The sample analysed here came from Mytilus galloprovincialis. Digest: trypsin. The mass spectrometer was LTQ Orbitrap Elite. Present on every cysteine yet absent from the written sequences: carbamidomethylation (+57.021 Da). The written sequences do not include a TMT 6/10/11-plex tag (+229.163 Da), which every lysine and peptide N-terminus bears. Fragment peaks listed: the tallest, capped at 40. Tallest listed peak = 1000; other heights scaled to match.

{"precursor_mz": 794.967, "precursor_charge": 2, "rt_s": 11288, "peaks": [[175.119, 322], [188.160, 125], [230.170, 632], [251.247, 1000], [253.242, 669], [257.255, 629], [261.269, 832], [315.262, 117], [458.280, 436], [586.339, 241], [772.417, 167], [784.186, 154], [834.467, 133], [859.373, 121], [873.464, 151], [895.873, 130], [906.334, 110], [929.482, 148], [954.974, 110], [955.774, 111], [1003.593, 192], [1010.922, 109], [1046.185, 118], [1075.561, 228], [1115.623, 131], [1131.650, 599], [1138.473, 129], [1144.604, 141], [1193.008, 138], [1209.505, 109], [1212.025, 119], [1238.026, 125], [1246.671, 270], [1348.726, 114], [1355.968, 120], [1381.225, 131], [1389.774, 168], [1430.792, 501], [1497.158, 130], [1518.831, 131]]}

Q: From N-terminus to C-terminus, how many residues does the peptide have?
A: It contains 11 residues.

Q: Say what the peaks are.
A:
- y1 +R, 175.119
- y8, 1003.593
- y9 +Q, 1131.650
- y10 +D, 1246.671
- b2 +LD, 458.280
- b3 +Q, 586.339
- b4 +W, 772.417
- b5 +T, 873.464
- b7 +TT, 1075.561
- a1, 315.262
- cleaved tag, 230.170

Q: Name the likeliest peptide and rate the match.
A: LDQWTTTILLR
Posterior probability: 99%
Other possibilities: none

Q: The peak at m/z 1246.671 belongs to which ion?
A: For m/z 1246.671, the assignment is y10: the last 10 residues (DQWTTTILLR), charge 1+.

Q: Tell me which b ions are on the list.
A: b2, b3, b4, b5 and b7.

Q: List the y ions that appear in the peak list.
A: y1, y8, y9 and y10.